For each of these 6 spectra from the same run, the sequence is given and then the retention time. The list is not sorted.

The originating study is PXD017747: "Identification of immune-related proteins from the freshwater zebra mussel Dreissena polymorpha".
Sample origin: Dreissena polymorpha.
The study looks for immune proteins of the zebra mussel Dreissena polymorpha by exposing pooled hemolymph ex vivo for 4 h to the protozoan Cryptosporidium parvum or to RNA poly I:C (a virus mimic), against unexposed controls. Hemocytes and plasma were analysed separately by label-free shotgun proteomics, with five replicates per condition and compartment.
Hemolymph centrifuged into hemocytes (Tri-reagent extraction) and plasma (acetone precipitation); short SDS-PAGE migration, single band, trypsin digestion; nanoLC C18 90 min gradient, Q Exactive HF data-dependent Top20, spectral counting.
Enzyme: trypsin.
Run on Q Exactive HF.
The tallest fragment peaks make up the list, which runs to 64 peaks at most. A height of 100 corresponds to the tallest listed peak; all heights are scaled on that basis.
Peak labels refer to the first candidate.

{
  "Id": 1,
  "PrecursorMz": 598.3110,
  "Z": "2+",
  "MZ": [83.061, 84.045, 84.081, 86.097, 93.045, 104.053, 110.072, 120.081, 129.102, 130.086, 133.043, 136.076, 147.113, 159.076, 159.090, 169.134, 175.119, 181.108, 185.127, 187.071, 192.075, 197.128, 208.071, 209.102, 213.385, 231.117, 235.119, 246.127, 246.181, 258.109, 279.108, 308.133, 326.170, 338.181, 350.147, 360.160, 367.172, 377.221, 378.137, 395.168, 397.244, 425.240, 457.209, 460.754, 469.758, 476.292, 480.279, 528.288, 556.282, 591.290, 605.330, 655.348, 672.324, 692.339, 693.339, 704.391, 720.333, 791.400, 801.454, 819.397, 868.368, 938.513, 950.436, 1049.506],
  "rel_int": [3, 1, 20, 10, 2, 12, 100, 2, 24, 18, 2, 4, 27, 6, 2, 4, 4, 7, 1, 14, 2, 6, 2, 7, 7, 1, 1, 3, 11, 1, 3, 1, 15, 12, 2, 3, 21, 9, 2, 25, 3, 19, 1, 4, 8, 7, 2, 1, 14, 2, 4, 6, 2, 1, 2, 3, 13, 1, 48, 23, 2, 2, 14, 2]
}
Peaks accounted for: [(147.113, "y1"), (246.181, "y2"), (377.221, "y3"), (476.292, "y4"), (605.330, "y5"), (704.391, "y6"), (801.454, "y7"), (938.513, "y8"), (469.758, "y8^2+"), (187.071, "b2"), (258.109, "b3"), (395.168, "b4"), (591.290, "b6"), (720.333, "b7"), (819.397, "b8"), (950.436, "b9"), (1049.506, "b10"), (129.102, "y1-H2O"), (130.086, "y1-NH3"), (460.754, "y8-H2O^2+"), (159.076, "a2"), (367.172, "a4"), (692.339, "a7"), (791.400, "a8"), (169.134, "PV-CO internal"), (181.108, "AH-CO internal"), (197.128, "PV internal"), (209.102, "AH internal"), (231.117, "VM internal"), (235.119, "HP internal"), (326.170, "PVE internal"), (360.160, "EVM internal"), (425.240, "PVEV internal"), (556.282, "PVEVM internal"), (655.348, "PVEVMV internal"), (84.045, "immonium E-H2O"), (84.081, "immonium K-NH3"), (104.053, "immonium M"), (110.072, "immonium H")]
Candidate: DAAHPVEVMVK - 99%
Elution time: 38.8 minutes

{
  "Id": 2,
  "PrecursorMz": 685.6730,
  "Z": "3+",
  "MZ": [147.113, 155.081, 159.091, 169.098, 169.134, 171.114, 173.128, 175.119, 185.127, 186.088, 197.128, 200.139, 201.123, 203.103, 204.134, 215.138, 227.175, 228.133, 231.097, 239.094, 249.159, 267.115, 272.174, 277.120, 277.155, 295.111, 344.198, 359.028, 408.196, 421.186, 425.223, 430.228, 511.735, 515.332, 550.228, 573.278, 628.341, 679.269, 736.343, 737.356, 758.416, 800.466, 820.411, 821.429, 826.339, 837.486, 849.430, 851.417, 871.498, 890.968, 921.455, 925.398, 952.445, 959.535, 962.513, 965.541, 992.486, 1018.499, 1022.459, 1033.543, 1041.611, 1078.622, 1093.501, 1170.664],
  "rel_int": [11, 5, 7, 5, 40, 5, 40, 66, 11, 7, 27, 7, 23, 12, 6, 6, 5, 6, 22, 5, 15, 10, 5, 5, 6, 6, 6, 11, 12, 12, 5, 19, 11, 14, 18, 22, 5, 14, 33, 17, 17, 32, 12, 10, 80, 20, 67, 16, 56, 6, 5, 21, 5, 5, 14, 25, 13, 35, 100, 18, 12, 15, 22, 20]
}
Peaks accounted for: [(175.119, "y1"), (421.186, "y3"), (550.228, "y4"), (679.269, "y5"), (826.339, "y6"), (925.398, "y7"), (1022.459, "y8"), (511.735, "y8^2+"), (1093.501, "y9"), (573.278, "b5"), (736.343, "b6"), (849.430, "b7"), (425.223, "b7^2+"), (962.513, "b8"), (1033.543, "b9"), (169.098, "b2-NH3"), (821.429, "a7"), (169.134, "PV-CO internal"), (185.127, "IA internal"), (186.088, "GQ internal"), (197.128, "PV internal"), (227.175, "LI internal"), (249.159, "YL-CO internal"), (277.120, "FE internal"), (277.155, "YL internal"), (344.198, "PVF internal")]
Candidate: KGQC(cam)VYLIAPVFEEMDR - 99%
Elution time: 77.8 minutes

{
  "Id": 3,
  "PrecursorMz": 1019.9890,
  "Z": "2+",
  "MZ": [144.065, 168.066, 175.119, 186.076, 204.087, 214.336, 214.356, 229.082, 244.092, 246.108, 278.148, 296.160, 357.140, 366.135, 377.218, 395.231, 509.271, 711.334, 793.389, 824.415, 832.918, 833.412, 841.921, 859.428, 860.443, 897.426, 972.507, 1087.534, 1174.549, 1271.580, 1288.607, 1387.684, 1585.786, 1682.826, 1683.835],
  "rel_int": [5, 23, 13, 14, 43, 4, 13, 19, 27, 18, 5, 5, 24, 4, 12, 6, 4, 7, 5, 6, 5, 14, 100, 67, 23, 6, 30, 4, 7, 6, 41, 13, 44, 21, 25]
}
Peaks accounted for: [(175.119, "y1"), (859.428, "y7"), (972.507, "y8"), (1087.534, "y9"), (1174.549, "y10"), (1288.607, "y11"), (1387.684, "y12"), (1585.786, "y14"), (793.389, "y14^2+"), (1682.826, "y15"), (841.921, "y15^2+"), (229.082, "b2"), (357.140, "b3"), (1271.580, "y11-NH3"), (832.918, "y15-H2O^2+"), (833.412, "y15-NH3^2+"), (897.426, "y16-NH3^2+"), (244.092, "DQ internal"), (278.148, "PPT-H2O internal"), (296.160, "PPT internal"), (395.231, "PPTV internal"), (509.271, "PPTVN internal"), (1683.835, "y15 isotope")]
Candidate: (ac)-ADQPPTVNSDIPENSKER - 99%
Elution time: 43.8 minutes

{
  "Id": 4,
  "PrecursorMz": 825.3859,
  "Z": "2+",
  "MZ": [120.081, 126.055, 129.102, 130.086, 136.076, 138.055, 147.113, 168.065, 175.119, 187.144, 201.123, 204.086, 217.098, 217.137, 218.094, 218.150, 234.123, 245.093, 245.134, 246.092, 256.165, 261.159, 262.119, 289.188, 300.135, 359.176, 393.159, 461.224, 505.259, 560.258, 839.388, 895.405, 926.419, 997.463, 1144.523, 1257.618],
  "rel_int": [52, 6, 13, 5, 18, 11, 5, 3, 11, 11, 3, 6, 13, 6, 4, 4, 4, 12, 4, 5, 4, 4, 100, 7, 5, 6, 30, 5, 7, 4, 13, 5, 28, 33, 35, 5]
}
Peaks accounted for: [(147.113, "y1"), (218.150, "y2"), (289.188, "y3"), (505.259, "y5"), (839.388, "y8"), (926.419, "y9"), (997.463, "y10"), (1144.523, "y11"), (1257.618, "y12"), (262.119, "b2"), (393.159, "b3"), (129.102, "y1-H2O"), (130.086, "y1-NH3"), (201.123, "y2-NH3"), (245.093, "b2-NH3"), (234.123, "a2"), (218.094, "NM-CO internal"), (246.092, "NM internal"), (261.159, "LF internal"), (359.176, "NML internal"), (120.081, "immonium F"), (136.076, "immonium Y")]
Candidate: FNMLFASGNYSEAAK - 99%
Elution time: 71.4 minutes

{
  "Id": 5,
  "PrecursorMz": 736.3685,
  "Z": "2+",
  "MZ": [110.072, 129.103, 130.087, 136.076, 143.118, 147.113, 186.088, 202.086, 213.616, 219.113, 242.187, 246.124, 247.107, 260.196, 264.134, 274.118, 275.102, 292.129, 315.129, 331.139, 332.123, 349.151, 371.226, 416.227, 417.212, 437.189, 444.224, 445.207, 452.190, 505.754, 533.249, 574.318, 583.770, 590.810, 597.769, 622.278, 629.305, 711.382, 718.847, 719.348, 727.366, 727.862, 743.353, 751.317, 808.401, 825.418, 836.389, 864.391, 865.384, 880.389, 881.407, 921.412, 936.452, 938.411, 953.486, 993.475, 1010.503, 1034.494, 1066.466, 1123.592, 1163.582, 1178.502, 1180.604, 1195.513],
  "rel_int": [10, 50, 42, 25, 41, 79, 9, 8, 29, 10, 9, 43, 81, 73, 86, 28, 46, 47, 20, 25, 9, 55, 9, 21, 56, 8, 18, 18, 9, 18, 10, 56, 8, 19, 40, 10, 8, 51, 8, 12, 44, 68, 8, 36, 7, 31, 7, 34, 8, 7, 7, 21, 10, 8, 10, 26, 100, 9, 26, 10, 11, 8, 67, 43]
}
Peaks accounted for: [(147.113, "y1"), (260.196, "y2"), (574.318, "y5"), (711.382, "y6"), (825.418, "y7"), (953.486, "y8"), (1010.503, "y9"), (505.754, "y9^2+"), (1123.592, "y10"), (1180.604, "y11"), (590.810, "y11^2+"), (292.129, "b2"), (349.151, "b3"), (129.103, "y1-H2O"), (130.087, "y1-NH3"), (242.187, "y2-H2O"), (371.226, "y3-H2O"), (808.401, "y7-NH3"), (936.452, "y8-NH3"), (993.475, "y9-NH3"), (1163.582, "y11-NH3"), (274.118, "b2-H2O"), (275.102, "b2-NH3"), (331.139, "b3-H2O"), (332.123, "b3-NH3"), (444.224, "b4-H2O"), (445.207, "b4-NH3"), (629.305, "b6-H2O"), (743.353, "b7-H2O"), (938.411, "b9-NH3"), (1066.466, "b10-NH3"), (533.249, "b10-H2O^2+"), (1195.513, "b11-NH3"), (597.769, "b11-H2O^2+"), (264.134, "a2"), (727.366, "precursor-H2O^2+"), (727.862, "precursor-NH3^2+"), (186.088, "GQ internal"), (315.129, "GQE internal"), (437.189, "GQNH internal"), (452.190, "HGQE internal"), (110.072, "immonium H"), (136.076, "immonium Y")]
Candidate: QYGIGQNHGQEIK - 99%
Elution time: 26.9 minutes

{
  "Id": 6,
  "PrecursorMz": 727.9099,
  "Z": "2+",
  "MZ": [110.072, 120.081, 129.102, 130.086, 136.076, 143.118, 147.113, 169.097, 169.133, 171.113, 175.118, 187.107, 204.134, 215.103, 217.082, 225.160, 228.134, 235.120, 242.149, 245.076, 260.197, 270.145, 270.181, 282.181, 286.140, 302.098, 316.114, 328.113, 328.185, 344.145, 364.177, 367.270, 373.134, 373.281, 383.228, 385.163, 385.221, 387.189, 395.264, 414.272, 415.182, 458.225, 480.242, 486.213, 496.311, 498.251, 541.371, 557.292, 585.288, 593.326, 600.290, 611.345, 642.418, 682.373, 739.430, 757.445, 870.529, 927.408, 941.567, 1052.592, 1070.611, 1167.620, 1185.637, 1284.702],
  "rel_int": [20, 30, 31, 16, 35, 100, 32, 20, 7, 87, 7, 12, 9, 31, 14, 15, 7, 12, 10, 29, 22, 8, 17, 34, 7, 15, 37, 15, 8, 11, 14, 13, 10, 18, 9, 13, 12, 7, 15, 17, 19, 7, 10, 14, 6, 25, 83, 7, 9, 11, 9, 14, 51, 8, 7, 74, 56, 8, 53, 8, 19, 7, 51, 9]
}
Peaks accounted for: [(147.113, "y1"), (260.197, "y2"), (373.281, "y3"), (541.371, "y5"), (642.418, "y6"), (757.445, "y7"), (870.529, "y8"), (941.567, "y9"), (1070.611, "y10"), (1185.637, "y11"), (593.326, "y11^2+"), (1284.702, "y12"), (171.113, "b2"), (270.181, "b3"), (585.288, "b6"), (129.102, "y1-H2O"), (130.086, "y1-NH3"), (739.430, "y7-H2O"), (1052.592, "y10-H2O"), (1167.620, "y11-H2O"), (143.118, "a2"), (557.292, "a6"), (169.097, "PA internal"), (187.107, "VD-CO internal"), (215.103, "VD internal"), (217.082, "DT internal"), (245.076, "DE internal"), (270.145, "TPA internal"), (282.181, "PAL internal"), (316.114, "DEA internal"), (328.185, "LVD internal"), (344.145, "VDE internal"), (383.228, "TPAL internal"), (395.264, "PALI internal"), (415.182, "VDEA internal")]
Candidate: GLVDEAIDTPALIK - 99%
Elution time: 77.2 minutes